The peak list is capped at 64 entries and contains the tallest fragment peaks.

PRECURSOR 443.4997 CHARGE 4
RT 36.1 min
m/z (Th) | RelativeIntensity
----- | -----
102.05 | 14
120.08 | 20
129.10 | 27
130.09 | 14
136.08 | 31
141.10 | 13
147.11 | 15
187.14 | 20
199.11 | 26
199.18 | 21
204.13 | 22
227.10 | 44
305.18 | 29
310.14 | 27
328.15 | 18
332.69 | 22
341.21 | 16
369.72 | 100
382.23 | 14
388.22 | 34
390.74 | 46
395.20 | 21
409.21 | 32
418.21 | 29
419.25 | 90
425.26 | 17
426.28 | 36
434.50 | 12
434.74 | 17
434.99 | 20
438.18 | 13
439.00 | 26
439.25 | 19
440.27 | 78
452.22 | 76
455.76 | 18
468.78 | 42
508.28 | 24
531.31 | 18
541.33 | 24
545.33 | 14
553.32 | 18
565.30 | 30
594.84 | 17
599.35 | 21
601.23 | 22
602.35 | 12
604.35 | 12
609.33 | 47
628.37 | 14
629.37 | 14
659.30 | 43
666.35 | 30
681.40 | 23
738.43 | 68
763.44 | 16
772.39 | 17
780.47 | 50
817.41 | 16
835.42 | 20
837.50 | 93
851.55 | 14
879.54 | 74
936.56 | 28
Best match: K[Carbamidomethyl]IRPADVVPETIM[Oxidation]TK - speculative, 30% or [Carbamidomethyl]-KIRPADVVPETIM[Oxidation]TK - speculative, 25% or KIRPAD[Carbamidomethyl]VVPETIM[Oxidation]TK - speculative, 10% or something else - speculative, 35%
Peaks accounted for (top candidate):
ion	m/z
y1	147.11
y3	395.20
y4	508.28
y5	609.33
y7	835.42
y7(2+)	418.21
b6	738.43
b6(2+)	369.72
b7	837.50
b7(2+)	419.25
b8	936.56
b8(2+)	468.78
y1-18	129.10
y1-17	130.09
y5-64	545.33
y7-18	817.41
y7-18(2+)	409.21
b2-18(2+)	141.10
prec-18(4+)	439.00
int(PET-18)	310.14
int(PET)	328.15
imm(E)	102.05
prec-18(4+) isotope	439.25

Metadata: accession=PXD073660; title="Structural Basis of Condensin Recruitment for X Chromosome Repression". Sampled organism(s): Caenorhabditis elegans. Sample details: treatment: BS3 cross-linking; dose: 0.5 mM BS3; extract: in-gel trypsin digest of cross-linked bands. Proteins were subjected to digestion with trypsin. The mass spectrometer used for acquisition was Orbitrap Ascend.